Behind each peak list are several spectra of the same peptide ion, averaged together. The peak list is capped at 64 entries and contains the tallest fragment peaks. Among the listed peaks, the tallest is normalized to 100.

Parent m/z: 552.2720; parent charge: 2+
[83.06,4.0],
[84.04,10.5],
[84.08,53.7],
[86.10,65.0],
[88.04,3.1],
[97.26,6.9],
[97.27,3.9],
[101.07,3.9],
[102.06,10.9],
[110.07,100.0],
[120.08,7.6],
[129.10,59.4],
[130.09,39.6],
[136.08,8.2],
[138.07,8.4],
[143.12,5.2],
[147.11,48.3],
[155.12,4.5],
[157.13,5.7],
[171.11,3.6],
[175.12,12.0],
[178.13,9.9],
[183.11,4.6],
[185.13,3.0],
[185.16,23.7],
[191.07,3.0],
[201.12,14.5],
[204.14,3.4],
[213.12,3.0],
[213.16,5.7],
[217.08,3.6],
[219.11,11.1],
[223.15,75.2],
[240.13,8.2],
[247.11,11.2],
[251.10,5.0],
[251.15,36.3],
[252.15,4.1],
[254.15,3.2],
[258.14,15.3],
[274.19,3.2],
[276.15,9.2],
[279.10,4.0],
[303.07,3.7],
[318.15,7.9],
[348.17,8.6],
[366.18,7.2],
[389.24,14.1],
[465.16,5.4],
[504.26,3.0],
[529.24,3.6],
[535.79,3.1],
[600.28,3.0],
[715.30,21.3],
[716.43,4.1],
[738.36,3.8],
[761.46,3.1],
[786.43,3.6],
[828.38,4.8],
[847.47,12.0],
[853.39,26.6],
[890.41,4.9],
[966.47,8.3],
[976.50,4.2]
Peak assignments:
  147.11 y1 +K
  276.15 y2 +E
  389.24 y3 +L
  504.26 y4 +D
  738.36 y6 +YA
  853.39 y7 +D
  966.47 y8 +I
  251.15 b2 +HI
  366.18 b3 +D
  529.24 b4 +Y
  600.28 b5 +A
  715.30 b6 +D
  828.38 b7 +L
  129.10 y1-H2O
  130.09 y1-NH3
  258.14 y2-H2O
  348.17 b3-H2O
  223.15 a2
  251.10 internal DY-CO
  279.10 internal DY
  465.16 internal DYAD
  84.04 imm E-H2O
  84.08 imm K-NH3
  86.10 imm L/I
  88.04 imm D
  102.06 imm E
  110.07 imm H
  136.08 imm Y
  252.15 b2 M+1
Candidate sequences:
#1 HIDYADLEK (99%)
PTMs: none | Calculated monoisotopic mass: 1102.5295 Da | Explained intensity: 75% | Source protein: Serine hydroxymethyltransferase (glyA, P0A825) | Protein positions: 152-160 | Residues the ladder does not order: none

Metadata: The biological material was derived from Escherichia coli. Peptides were fragmented with HCD.